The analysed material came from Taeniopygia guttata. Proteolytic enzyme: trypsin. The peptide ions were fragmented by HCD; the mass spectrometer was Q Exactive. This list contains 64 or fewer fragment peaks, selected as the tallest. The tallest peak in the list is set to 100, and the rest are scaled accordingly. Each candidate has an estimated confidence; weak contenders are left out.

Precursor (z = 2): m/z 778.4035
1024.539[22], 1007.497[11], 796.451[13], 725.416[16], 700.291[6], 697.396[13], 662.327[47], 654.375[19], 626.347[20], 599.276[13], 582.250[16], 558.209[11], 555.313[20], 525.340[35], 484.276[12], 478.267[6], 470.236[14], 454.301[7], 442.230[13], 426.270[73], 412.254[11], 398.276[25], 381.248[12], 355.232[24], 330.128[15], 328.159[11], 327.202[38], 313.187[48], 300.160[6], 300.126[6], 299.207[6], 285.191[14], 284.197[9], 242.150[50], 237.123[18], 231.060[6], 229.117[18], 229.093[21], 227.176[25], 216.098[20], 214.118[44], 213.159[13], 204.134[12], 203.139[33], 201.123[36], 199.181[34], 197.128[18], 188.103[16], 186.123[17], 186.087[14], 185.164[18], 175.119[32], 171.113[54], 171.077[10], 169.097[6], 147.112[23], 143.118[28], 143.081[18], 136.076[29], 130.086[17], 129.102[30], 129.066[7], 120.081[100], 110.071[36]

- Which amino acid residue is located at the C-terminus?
  That is alanine (A).

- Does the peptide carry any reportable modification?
  No.

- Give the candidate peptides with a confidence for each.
  VAAALVEAANNVDDLA (firm, 99%)

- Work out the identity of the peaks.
  y(2): 203.139
b(2): 171.113
b(3): 242.150
b(4): 313.187
b(5): 426.270
b(6): 525.340
b(7): 654.375
b(8): 725.416
b(9): 796.451
b(11): 1024.539
y(3)-H2O: 300.160
a(2): 143.118
a(4): 285.191
a(5): 398.276
int AAA: 214.118
int ALV: 284.197
int AAAL: 327.202
int NNV: 328.159
int VDD: 330.128
int AALV: 355.232